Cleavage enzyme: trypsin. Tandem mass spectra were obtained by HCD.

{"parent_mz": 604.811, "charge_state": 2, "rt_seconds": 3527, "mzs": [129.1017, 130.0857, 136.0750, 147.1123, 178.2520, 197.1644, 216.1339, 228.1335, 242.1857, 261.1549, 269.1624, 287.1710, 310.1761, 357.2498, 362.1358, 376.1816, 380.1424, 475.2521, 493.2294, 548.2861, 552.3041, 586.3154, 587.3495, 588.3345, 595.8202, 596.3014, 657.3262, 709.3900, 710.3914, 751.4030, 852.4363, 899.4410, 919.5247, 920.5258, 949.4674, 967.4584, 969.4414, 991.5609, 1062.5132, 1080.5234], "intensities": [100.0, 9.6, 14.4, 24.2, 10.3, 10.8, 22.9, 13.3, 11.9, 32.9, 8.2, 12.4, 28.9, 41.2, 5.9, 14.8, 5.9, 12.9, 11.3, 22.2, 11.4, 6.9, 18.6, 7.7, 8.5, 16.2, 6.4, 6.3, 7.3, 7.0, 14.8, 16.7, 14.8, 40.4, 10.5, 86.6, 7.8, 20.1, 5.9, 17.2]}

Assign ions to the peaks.
* 147.1123 = y1
* 310.1761 = y2
* 552.3041 = y4
* 1080.5234 = y9
* 242.1857 = b2
* 657.3262 = b6
* 899.4410 = b8
* 1062.5132 = b9
* 129.1017 = y1-H2O
* 130.0857 = y1-NH3
* 596.3014 = precursor-NH3++
* 136.0750 = Y immonium

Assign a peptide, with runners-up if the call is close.
KIDNADLEYK, almost certain, 99%

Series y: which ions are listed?
y1, y2, y4 and y9.